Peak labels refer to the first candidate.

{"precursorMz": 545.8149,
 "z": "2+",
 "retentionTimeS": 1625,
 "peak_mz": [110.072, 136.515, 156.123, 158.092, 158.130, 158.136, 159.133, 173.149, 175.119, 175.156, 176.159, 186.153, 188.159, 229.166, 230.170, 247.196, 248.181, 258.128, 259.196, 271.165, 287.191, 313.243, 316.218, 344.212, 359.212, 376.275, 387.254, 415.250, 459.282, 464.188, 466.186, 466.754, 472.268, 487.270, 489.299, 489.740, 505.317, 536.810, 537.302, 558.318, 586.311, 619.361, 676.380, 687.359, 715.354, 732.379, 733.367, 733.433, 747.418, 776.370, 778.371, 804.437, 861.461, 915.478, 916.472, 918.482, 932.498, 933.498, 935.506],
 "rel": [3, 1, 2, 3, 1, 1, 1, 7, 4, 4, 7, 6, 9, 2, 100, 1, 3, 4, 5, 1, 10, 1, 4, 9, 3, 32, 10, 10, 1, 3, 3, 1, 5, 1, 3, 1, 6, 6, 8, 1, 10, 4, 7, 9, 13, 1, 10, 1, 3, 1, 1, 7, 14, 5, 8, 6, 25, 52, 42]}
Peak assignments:
376.275	y(1) +K(tmt)
505.317	y(2) +E
619.361	y(3) +N
676.380	y(4) +G
747.418	y(5) +A
804.437	y(6) +G
287.191	b(1) +(tmt)-G
344.212	b(2) +G
415.250	b(3) +A
472.268	b(4) +G
586.311	b(5) +N
715.354	b(6) +E
259.196	a(1)
316.218	a(2)
387.254	a(3)
558.318	a(5)
687.359	a(6)
536.810	precursor-H2O²⁺
537.302	precursor-NH3²⁺
230.170	intact tag
Peptide: (tmt)-GGAGNEK(tmt)
Confidence: confident
Share of listed intensity explained: 51% | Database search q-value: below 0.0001 | Source protein: Probable ATP-dependent RNA helicase DDX46 (Ddx46, Q569Z5) | Residues: 249-255 | Taxon: Mus musculus | Precursor neutral mass: 1089.615 Da | Order taken from the database: none

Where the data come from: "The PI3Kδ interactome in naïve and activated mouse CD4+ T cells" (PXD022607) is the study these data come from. Species of origin: Mus musculus. The peptides come from proteins digested with trypsin. Fragmentation: HCD; instrument: Q Exactive Plus.